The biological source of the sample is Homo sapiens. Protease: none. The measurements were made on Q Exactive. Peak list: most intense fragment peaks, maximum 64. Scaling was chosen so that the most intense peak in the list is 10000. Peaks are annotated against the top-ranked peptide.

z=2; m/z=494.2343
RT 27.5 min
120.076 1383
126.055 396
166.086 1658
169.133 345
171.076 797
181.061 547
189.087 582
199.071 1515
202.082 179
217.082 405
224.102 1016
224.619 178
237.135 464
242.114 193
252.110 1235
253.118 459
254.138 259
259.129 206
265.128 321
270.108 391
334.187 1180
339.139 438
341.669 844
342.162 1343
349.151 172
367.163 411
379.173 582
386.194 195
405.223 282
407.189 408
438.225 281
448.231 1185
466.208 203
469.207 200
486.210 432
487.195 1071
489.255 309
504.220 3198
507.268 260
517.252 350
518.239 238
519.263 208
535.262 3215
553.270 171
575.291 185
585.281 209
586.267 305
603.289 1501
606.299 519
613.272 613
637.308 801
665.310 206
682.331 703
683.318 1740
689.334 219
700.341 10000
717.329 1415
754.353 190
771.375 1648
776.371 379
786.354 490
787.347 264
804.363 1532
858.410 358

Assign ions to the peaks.
* 166.09 = y1 +F
* 253.12 = y2 +S
* 367.16 = y3 +N
* 504.22 = y4 +H
* 603.29 = y5 +V
* 700.34 = y6 +P
* 771.38 = y7 +A
* 386.19 = y7^2+
* 858.41 = y8 +S
* 217.08 = b2 +ES
* 349.15 = y3-H2O
* 486.21 = y4-H2O
* 487.20 = y4-NH3
* 585.28 = y5-H2O
* 586.27 = y5-NH3
* 682.33 = y6-H2O
* 683.32 = y6-NH3
* 341.67 = y6-H2O^2+
* 342.16 = y6-NH3^2+
* 754.35 = y7-NH3
* 199.07 = b2-H2O
* 270.11 = b3-H2O
* 717.33 = b7-H2O
* 804.36 = b8-H2O
* 189.09 = a2
* 202.08 = int(NS)
* 237.14 = int(VH)
* 252.11 = int(HN)
* 334.19 = int(PVH)
* 339.14 = int(HNS)
* 405.22 = int(APVH)
* 448.23 = int(PVHN)
* 535.26 = int(PVHNS)

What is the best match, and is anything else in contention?
ESAPVHNSF
ID confidence: almost certain, 99%